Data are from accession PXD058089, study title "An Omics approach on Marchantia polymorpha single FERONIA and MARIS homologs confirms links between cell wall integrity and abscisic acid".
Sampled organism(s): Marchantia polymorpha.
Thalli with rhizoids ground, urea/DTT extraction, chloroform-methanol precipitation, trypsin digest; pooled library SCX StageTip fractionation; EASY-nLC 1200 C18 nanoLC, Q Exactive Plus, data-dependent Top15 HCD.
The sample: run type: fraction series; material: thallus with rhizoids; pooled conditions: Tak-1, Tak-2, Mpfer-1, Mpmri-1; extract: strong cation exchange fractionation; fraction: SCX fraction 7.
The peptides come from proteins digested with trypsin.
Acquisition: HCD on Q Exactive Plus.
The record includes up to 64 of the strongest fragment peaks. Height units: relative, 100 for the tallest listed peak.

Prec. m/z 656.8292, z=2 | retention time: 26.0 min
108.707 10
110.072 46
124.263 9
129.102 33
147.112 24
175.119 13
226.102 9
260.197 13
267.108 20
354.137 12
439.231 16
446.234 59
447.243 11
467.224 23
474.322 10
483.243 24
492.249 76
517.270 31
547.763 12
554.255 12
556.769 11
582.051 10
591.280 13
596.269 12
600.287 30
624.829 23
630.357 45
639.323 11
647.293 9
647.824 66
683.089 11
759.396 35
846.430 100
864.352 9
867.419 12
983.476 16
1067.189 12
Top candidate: LSEHSELAPSSR
Match confidence: 99%
Modified residues: none | Mass error: +1.5 ppm | Protein's organism: Marchantia polymorpha | Precursor neutral mass: 1311.644 Da | Residues the ladder does not order: P9-S11
Assigned peaks: 110.072 is imm(H), 175.119 is y1, 267.108 is internal-EH, 439.231 is a4, 446.234 is y4, 467.224 is b4, 483.243 is y9-H2O++, 492.249 is y9++, 517.270 is y5, 547.763 is y10-H2O++, 554.255 is b5, 556.769 is y10++, 591.280 is y11-H2O++, 600.287 is y11++, 630.357 is y6, 647.824 is precursor-H2O++, 759.396 is y7, 846.430 is y8, 867.419 is b8